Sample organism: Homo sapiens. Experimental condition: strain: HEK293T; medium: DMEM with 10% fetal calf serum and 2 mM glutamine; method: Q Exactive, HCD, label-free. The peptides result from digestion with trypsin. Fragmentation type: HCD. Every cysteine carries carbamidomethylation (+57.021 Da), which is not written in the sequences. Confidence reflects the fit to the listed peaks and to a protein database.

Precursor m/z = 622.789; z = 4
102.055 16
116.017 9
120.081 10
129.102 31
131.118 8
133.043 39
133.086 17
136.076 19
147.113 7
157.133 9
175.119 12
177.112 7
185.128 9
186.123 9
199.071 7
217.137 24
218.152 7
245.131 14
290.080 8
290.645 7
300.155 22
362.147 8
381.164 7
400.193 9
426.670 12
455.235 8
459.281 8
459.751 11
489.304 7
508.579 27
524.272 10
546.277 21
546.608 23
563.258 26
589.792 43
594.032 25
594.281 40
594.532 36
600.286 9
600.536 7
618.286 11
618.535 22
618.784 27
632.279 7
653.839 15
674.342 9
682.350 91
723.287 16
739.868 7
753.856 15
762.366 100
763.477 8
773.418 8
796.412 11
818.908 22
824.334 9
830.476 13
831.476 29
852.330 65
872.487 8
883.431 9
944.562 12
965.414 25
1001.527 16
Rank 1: DRQYCELCGKMENLLRCSR, 99%
Mods: only the fixed ones
Chemical formula: C99H166N34O33S4
Calculated mass: 2487.1239 Da
Explained intensity: 71%
Bond coverage: 12 of 18
Identified fragments:
* 102.06 = immonium E
* 133.04 = immonium C(cam)
* 136.08 = immonium Y
* 175.12 = y1
* 186.12 = int GK
* 290.08 = int CE
* 362.15 = b5++
* 400.19 = b3
* 426.67 = b6++
* 455.24 = y11+++
* 459.75 = y7++
* 508.58 = y12+++
* 524.27 = y8++
* 546.28 = y13+++
* 546.61 = y13+++ isotope
* 563.26 = b4
* 589.79 = y9++
* 594.03 = y18++++
* 594.28 = y18++++ isotope
* 594.53 = y18++++ 2nd isotope
* 618.29 = prec-H2O++++
* 618.54 = prec-NH3++++
* 618.78 = prec-NH3++++ isotope
* 653.84 = y10++
* 674.34 = y5-NH3
* 682.35 = y11++
* 723.29 = b5
* 753.86 = y12-NH3++
* 762.37 = y12++
* 818.91 = y13++
* 824.33 = a6
* 852.33 = b6
* 883.43 = y14++
* 965.41 = b7